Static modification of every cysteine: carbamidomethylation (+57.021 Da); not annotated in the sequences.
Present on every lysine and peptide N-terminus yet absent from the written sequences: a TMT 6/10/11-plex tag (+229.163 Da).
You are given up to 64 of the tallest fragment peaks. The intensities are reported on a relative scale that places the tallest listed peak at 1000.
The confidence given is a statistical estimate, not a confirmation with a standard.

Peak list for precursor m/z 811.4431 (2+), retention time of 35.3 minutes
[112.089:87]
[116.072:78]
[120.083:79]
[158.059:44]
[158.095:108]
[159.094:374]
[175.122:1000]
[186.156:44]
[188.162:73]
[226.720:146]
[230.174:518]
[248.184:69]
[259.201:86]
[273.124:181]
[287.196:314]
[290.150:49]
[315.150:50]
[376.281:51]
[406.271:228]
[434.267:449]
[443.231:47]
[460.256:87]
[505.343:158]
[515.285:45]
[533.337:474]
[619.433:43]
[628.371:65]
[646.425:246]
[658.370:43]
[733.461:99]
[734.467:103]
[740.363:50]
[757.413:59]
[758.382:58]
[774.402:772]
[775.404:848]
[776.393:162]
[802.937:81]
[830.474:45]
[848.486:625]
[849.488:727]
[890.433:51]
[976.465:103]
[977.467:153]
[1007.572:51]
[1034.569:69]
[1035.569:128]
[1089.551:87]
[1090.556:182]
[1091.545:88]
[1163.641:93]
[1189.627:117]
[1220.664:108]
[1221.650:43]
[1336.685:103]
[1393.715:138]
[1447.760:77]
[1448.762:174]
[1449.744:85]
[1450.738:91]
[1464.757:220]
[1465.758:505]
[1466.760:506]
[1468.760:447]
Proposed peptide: GFVISDWQGIDR
P(correct): 0.99
Lower-ranked matches: none
Calculated monoisotopic mass: 1620.8463 Da
Precursor error: +15.6 ppm
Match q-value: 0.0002
Observed mass: 1620.872 Da
Order not shown by the fragments: G9-I10
Peak labels:
[112.089:87] <immonium R-NH3>
[116.072:78] <unassigned>
[120.083:79] <immonium F>
[158.059:44] <unassigned>
[158.095:108] <y1-NH3>
[159.094:374] <immonium W>
[175.122:1000] <y1>
[186.156:44] <unassigned>
[188.162:73] <unassigned>
[226.720:146] <unassigned>
[230.174:518] <intact tag>
[248.184:69] <unassigned>
[259.201:86] <a1>
[273.124:181] <y2-NH3>
[287.196:314] <b1>
[290.150:49] <y2>
[315.150:50] <int(WQ)>
[376.281:51] <unassigned>
[406.271:228] <a2>
[434.267:449] <b2>
[443.231:47] <y4-NH3>
[460.256:87] <y4>
[505.343:158] <a3>
[515.285:45] <unassigned>
[533.337:474] <b3>
[619.433:43] <unassigned>
[628.371:65] <unassigned>
[646.425:246] <b4>
[658.370:43] <unassigned>
[733.461:99] <b5>
[734.467:103] <unassigned>
[740.363:50] <unassigned>
[757.413:59] <unassigned>
[758.382:58] <unassigned>
[774.402:772] <y6>
[775.404:848] <unassigned>
[776.393:162] <unassigned>
[802.937:81] <parent-NH3²⁺>
[830.474:45] <b6-H2O>
[848.486:625] <b6>
[849.488:727] <unassigned>
[890.433:51] <unassigned>
[976.465:103] <y8>
[977.467:153] <unassigned>
[1007.572:51] <unassigned>
[1034.569:69] <b7>
[1035.569:128] <unassigned>
[1089.551:87] <y9>
[1090.556:182] <unassigned>
[1091.545:88] <unassigned>
[1163.641:93] <unassigned>
[1189.627:117] <unassigned>
[1220.664:108] <unassigned>
[1221.650:43] <unassigned>
[1336.685:103] <unassigned>
[1393.715:138] <unassigned>
[1447.760:77] <b11>
[1448.762:174] <unassigned>
[1449.744:85] <unassigned>
[1450.738:91] <unassigned>
[1464.757:220] <unassigned>
[1465.758:505] <unassigned>
[1466.760:506] <unassigned>
[1468.760:447] <unassigned>

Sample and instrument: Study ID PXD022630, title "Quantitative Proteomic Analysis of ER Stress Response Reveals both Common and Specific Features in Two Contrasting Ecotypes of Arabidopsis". The biological source of the sample is Arabidopsis thaliana. Conditions of this sample: material: whole seedlings. enzyme=trypsin. Peptides were fragmented with HCD and the spectra were recorded on Q Exactive.